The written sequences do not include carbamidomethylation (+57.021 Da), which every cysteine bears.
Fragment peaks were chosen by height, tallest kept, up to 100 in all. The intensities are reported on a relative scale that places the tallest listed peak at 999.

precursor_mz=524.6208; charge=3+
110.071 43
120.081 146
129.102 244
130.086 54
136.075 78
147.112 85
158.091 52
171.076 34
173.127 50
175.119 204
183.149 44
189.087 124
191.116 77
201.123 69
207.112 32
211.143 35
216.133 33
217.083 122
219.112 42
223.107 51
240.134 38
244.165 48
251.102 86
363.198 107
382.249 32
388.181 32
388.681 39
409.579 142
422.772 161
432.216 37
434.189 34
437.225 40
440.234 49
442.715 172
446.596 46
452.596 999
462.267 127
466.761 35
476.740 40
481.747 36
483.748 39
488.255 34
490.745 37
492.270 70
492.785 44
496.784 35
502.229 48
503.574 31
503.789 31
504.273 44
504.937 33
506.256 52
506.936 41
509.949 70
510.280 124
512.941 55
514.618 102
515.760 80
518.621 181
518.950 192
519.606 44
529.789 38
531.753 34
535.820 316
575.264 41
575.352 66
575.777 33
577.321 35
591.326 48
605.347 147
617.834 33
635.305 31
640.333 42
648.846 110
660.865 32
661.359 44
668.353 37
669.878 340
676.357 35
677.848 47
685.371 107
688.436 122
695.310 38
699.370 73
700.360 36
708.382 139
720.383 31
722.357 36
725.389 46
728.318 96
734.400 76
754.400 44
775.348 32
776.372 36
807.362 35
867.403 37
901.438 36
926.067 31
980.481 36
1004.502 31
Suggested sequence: SEERPERLLVSTR
Probability correct: 99%
Mods: none | Calculated monoisotopic mass: 1570.8427 Da | Backbone bonds with an ion: 9 of 12 | Observed mass: 1570.841 Da | Stretches of unproven order: S1-E2, E3-R4, P5-E6
Assigned peaks: 158.09 y1-NH3+; 175.12 y1+; 189.09 a2+; 217.08 b2+; 363.20 y3+; 422.77 y7++; 442.72 b7++; 452.60 y11+++; 462.27 y4+; 490.75 b8-NH3++; 502.23 b4+; 518.62 parent-H2O+++; 518.95 parent-NH3+++; 535.82 y9++; 575.35 y5+; 640.33 b11-NH3++; 648.85 b11++; 669.88 y11-NH3++; 688.44 y6+; 699.37 b12++; 728.32 b6+; 734.40 y12-NH3++; 867.40 b7-NH3+; 980.48 b8-NH3+

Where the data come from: Sample details: run type: standard. Tandem mass spectra were obtained by HCD. Source: synthetic peptides.